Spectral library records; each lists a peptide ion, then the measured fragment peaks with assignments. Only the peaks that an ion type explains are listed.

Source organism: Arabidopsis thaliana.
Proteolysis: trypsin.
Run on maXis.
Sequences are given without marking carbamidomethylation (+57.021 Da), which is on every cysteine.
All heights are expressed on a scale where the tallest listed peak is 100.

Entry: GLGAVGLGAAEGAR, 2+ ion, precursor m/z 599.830
228.1324;13 b3
242.1503;14 internal LGA
299.1718;14 b4
303.1786;11 y3
327.2059;10 internal VGLG
485.2531;12 y5-H2O
503.2625;10 y5
574.2976;20 y6
631.3147;44 y7
744.4067;18 y8
801.4191;100 y9
900.4870;23 y10
971.5395;12 y11
Chance of being right: 0.99